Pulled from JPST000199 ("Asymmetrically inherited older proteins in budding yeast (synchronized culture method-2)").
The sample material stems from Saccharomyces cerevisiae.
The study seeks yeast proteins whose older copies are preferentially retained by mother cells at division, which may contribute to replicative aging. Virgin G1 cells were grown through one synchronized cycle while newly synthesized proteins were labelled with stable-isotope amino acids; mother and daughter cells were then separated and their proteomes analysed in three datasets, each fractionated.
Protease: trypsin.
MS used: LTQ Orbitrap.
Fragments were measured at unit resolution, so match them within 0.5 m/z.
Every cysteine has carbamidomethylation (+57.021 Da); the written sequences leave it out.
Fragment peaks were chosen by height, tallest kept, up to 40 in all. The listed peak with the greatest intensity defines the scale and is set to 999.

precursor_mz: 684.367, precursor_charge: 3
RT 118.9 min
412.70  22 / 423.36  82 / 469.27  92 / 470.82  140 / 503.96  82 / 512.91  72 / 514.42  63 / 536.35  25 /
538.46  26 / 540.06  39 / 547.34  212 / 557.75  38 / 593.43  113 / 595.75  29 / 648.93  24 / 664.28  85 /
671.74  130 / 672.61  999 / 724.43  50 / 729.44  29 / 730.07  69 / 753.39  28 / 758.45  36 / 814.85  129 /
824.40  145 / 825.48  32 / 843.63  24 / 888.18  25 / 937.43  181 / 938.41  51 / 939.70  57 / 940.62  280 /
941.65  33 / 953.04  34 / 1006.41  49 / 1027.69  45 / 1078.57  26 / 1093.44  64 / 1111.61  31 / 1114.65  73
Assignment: VPANEIEAISSPLMGIFEK[+6.0201]
ID confidence: fairly high, 90%
Monoisotopic mass: 2050.0752 Da
Cleavages seen: 6 of 18
Source protein: Rab GDP-dissociation inhibitor (GDI1, P39958)
Position in protein: 127-145
Observed mass: 2050.079 Da
Order taken from the database: V1-E7, L13-K19
Peaks accounted for: 469.27 [b9(2+)], 470.82 [y8(2+)], 503.96 [b10-18(2+)], 512.91 [b10(2+)], 514.42 [y9(2+)], 547.34 [b11-18(2+)], 557.75 [y10(2+)], 753.39 [b7], 824.40 [b8], 843.63 [y7], 937.43 [b9], 938.41 [b9+i], 940.62 [y8], 941.65 [y8+i], 1027.69 [y9], 1111.61 [b11], 1114.65 [y10]